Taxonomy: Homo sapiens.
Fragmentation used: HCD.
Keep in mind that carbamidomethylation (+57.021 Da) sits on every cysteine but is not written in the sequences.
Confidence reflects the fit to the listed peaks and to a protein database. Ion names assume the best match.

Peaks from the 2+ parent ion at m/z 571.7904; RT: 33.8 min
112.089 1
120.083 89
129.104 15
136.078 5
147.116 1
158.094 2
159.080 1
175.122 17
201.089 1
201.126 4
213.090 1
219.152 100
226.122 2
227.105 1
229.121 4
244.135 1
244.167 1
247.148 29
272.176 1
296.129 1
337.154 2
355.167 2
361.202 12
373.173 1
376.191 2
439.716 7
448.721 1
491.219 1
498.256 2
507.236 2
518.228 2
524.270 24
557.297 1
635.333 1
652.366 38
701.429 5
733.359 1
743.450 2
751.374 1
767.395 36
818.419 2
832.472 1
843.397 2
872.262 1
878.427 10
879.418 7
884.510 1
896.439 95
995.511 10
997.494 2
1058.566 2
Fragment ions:
175.12,y1 +R
361.20,y2 +W
524.27,y3 +Y
652.37,y4 +K
767.40,y5 +D
896.44,y6 +E
448.72,y6^2
995.51,y7 +V
498.26,y7^2
247.15,b2 +FV
376.19,b3 +E
491.22,b4 +D
158.09,y1-17
507.24,y3-17
635.33,y4-17
878.43,y6-18
879.42,y6-17
439.72,y6-18^2
219.15,a2
201.13,int VE-28
229.12,int VE
244.14,int DK
112.09,immonium R-17
120.08,immonium F
136.08,immonium Y
Possible sequences:
1. FVEDKYWR [0.99]
Mods: none; Theoretical neutral mass: 1141.5556 Da; Explained intensity: 90%; Bond coverage: 7 of 7; Protein match: Stromelysin-1 (MMP3, P08254); Organism: Homo sapiens; Precursor neutral mass: 1141.566 Da